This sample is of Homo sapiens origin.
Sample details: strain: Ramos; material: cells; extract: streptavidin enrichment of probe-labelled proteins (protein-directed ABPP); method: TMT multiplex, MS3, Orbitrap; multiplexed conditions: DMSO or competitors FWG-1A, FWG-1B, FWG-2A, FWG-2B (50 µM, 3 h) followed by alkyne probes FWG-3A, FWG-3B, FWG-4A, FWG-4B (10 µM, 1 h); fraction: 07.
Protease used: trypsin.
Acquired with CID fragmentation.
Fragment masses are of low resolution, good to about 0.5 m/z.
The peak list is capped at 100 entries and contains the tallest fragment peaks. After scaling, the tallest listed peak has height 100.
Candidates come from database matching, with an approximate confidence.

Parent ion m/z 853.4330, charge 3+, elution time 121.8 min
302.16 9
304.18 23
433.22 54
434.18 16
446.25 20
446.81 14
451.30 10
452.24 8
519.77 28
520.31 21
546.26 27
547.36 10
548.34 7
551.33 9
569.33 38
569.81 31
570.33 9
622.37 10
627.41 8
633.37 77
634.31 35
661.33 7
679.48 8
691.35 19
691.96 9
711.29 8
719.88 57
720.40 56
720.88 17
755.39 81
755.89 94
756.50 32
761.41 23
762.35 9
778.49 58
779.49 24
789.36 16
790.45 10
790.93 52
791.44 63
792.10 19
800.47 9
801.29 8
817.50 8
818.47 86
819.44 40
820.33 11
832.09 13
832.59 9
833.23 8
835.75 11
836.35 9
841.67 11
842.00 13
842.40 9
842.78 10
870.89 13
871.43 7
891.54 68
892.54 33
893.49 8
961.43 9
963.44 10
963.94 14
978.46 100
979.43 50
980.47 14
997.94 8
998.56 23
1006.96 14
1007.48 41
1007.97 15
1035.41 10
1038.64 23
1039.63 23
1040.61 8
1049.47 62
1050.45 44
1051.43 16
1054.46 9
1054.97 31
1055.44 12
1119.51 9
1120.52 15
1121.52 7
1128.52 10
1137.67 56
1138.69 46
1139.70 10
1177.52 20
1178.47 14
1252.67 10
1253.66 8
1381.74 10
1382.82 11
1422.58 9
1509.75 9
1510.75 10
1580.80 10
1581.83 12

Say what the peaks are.
978.46 [y8], 755.89 [b12²⁺], 818.47 [y7], 633.37 [y5], 891.54 [b6], 1049.47 [y9], 778.49 [b5], 719.88 [b11²⁺], 1137.67 [b8], 433.22 [y3], 790.93 [b13²⁺], 979.43 [y8 isotope], 1138.69 [b8 isotope], 1050.45 [y9 isotope], 1007.48 [b17²⁺], 819.44 [y7 isotope], 634.31 [y5 isotope], 892.54 [b6 isotope], 546.26 [y4], 779.49 [b5 isotope], 1038.64 [b7], 304.18 [y2], 761.41 [y6], 1177.52 [y11], 691.35 [b10²⁺], 434.18 [y3 isotope], 1120.52 [y10], 1178.47 [y11 isotope], 870.89 [b14²⁺], 1382.82 [b10 isotope], 1510.75 [b12 isotope], 622.37 [b3], 547.36 [y4 isotope], 1252.67 [b9], 1381.74 [b10], 1580.80 [b13], 963.44 [b16²⁺], 1509.75 [b12], 551.33 [b2], 762.35 [y6 isotope], 961.43 [y8-NH3], 1054.46 [y20²⁺ or b18-H2O²⁺], 1253.66 [b9 isotope], 679.48 [b4], 711.29 [y13²⁺], 661.33 [b4-H2O], 1121.52 [y10 isotope]

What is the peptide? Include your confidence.
[+304.2071]-FVAGVIFVDEGAAC[+57.0215]GQSLEER - confident